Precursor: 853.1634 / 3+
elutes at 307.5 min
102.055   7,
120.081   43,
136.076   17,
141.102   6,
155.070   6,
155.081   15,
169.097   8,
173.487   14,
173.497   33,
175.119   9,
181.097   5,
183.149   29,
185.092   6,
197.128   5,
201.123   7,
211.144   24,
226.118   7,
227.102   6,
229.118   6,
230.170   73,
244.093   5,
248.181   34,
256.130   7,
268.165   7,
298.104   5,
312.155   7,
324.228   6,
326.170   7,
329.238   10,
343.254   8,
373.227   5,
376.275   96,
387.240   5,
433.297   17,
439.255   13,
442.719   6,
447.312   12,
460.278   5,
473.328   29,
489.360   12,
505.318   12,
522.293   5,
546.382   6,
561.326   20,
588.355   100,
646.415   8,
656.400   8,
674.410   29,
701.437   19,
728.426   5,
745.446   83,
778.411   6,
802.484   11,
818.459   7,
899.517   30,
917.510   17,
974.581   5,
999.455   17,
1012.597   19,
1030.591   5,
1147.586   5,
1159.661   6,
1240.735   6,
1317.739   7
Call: [+229.1629]-VMTIAPGLFGTPLLN[+0.9840]TLPDK[+229.1629]
Est. probability: 99%
Other contenders: none close
Modifications: a TMT 6/10/11-plex tag on the N-terminus, deamidation on N15 and a TMT 6/10/11-plex tag on K20 | Precursor mass error: +1.6 ppm | Matched intensity: 70% | From protein: 3-hydroxyacyl-CoA dehydrogenase type-2 (HSD17B10, A0A8D1WB63) | Protein positions: 225-244 | Neutral mass: 2556.468 Da
Ion assignments: y1+ at 376.275; y3+ at 588.355; y4+ at 701.437; y5+ at 802.484; y6+ at 917.510; y7+ at 1030.591; y9+ at 1240.735; b1+ at 329.238; b2+ at 460.278; b3+ at 561.326; b4+ at 674.410; b5+ at 745.446; b7+ at 899.517; b8+ at 1012.597; b9+ at 1159.661; b11+ at 1317.739; b4-H2O+ at 656.400; a4+ at 646.415; internal AP-CO at 141.102; internal PG at 155.081; internal AP at 169.097; internal PL-CO at 183.149; internal LN[+0.9840]-CO at 201.123; internal PL at 211.144; internal APG at 226.118; internal LN[+0.9840] at 229.118; internal GTP at 256.130; internal PGL at 268.165; internal PLL at 324.228; internal LPD at 326.170; internal PLLN[+0.9840] at 439.255; immonium F at 120.081; cleaved tag at 230.170

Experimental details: The material is from Sus scrofa domesticus. Conditions of this sample: strain: Large White; material: myocardial tissue. The proteins had been digested by trypsin. Data were collected with HCD fragmentation on Orbitrap Fusion.